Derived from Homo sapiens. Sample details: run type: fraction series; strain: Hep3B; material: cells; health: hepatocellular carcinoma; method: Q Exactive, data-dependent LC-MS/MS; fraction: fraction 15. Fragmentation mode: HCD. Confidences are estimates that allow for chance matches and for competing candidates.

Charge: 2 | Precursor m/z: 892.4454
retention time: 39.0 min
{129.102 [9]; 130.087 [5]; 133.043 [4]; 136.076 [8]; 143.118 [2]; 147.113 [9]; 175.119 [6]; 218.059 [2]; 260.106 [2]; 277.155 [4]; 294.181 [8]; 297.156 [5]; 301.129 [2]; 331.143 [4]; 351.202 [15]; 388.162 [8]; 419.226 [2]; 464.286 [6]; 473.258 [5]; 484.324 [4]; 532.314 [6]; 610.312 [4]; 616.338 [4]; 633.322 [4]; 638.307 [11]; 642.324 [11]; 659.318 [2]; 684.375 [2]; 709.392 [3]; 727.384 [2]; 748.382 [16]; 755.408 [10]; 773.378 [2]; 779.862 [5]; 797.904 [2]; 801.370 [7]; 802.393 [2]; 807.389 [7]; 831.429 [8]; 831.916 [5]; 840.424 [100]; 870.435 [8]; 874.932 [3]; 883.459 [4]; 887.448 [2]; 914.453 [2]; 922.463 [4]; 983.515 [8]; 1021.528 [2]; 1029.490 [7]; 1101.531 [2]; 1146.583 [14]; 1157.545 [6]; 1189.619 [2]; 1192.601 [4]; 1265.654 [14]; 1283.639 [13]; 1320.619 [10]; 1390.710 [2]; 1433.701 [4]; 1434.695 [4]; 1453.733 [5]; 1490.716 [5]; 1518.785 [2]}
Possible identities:
1. GLC(cam)GIHYIDAGYLGFK [0.99]
Chemical formula: C83H122N20O22S | Mass error: -0.0 ppm | Bonds covered: 14 of 15 | Protein match: General transcription factor 3C polypeptide 2 (GTF3C2, Q8WUA4) | Position in protein: 682-697 | Taxon: Homo sapiens
Annotated peaks:
mz,ion
129.102,y1-H2O+
130.087,y1-NH3+
133.043,C(cam) immonium
136.076,Y immonium
143.118,a2+
147.113,y1+
218.059,C(cam)G internal
277.155,y2-NH3+
294.181,y2+
301.129,HY internal
331.143,b3+
351.202,y3+
388.162,b4+
464.286,y4+
610.312,a6+
633.322,y11-H2O++
638.307,b6+
642.324,y11++
684.375,y6+
727.384,y13++
755.408,y7+
773.378,a7+
801.370,b7+
807.389,y14++
870.435,y8+
914.453,b8+
983.515,y9+
1029.490,b9+
1146.583,y10+
1157.545,b11+
1283.639,y11+
1433.701,b13+
1434.695,b13+ isotope
1453.733,y13+
1490.716,b14+